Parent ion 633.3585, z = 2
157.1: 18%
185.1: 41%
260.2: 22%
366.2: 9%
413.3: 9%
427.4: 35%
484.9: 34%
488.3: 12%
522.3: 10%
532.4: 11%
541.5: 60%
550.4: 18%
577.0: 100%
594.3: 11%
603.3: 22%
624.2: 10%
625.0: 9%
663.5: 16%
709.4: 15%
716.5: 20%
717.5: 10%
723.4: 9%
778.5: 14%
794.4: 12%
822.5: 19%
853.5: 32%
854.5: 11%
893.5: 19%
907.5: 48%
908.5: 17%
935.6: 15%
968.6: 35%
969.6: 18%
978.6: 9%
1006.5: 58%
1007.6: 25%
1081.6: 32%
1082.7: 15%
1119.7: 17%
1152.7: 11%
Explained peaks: 260.2 y2, 488.3 y4, 603.3 y5, 716.5 y6, 853.5 y7, 427.4 y7++, 968.6 y8, 484.9 y8++, 1081.6 y9, 541.5 y9++, 1152.7 y10, 577.0 y10++, 185.1 b2, 413.3 b4, 550.4 b5, 663.5 b6, 778.5 b7, 907.5 b8, 1006.5 b9, 1119.7 b10, 532.4 b5-H2O, 157.1 a2, 522.3 a5, 978.6 a9, 624.2 precursor-H2O++, 717.5 y6 iso1, 854.5 y7 iso1, 908.5 b8 iso1, 969.6 y8 iso1, 1007.6 b9 iso1, 1082.7 y9 iso1
First choice: IALDHIDEVIK
Probability correct: 99%
Theoretical neutral mass: 1264.7027 Da
Explained intensity: 87%
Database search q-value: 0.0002
Neutral mass: 1264.702 Da

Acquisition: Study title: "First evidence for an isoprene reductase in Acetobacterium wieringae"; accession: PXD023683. The sample: organism: enrichment culture (Acetobacterium wieringae and Comamonas sp.); material: cells; medium: H2/bicarbonate minimal medium; treatment: no isoprene; time: 10 days. Digestion was done with trypsin. The instrument was Orbitrap Fusion Lumos, and the fragmentation method was HCD. Fragment masses are of low resolution, good to about 0.5 m/z.